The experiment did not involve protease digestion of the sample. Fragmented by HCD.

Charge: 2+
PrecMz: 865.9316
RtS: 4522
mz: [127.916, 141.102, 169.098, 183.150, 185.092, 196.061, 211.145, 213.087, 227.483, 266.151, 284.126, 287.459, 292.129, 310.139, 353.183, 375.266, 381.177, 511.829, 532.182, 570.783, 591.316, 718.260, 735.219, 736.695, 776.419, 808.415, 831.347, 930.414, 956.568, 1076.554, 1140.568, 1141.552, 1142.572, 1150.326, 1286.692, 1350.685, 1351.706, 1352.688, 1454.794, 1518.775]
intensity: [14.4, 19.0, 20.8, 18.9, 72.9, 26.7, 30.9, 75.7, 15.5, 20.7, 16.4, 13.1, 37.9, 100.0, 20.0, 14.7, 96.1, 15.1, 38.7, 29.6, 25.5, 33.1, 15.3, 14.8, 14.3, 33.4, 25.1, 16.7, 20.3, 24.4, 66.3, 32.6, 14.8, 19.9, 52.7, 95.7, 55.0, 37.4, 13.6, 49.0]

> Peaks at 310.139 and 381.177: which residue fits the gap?
The two peaks differ by 71.038; this matches alanine (A), residue mass 71.037.

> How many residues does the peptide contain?
16 amino acid residues.

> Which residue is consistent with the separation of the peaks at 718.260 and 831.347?
The gap is 113.087, which matches leucine or isoleucine (L/I), residue mass 113.084.

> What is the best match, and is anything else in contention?
DPPAPLPLVIWHGM(+15.99)GD (0.99)

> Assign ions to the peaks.
532.18 is y5; 718.26 is y6; 831.35 is y7; 930.41 is y8; 1140.57 is y10; 570.78 is y10++; 1350.69 is y12; 1518.78 is y14; 808.42 is y15++; 213.09 is b2; 310.14 is b3; 381.18 is b4; 591.32 is b6; 1076.55 is y10-CH4SO; 1286.69 is y12-CH4SO; 776.42 is y15-CH4SO++; 292.13 is b3-H2O; 185.09 is a2; 353.18 is a4; 141.10 is PA-CO internal; 169.10 is PA internal; 183.15 is PL-CO internal; 211.15 is PL internal; 266.15 is PPA internal

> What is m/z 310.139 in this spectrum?
Identity of m/z 310.139: b3 - the first 3 residues (DPP), charge 1+.

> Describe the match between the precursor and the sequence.
-0.7 ppm, based on a calculated m/z of 865.9322.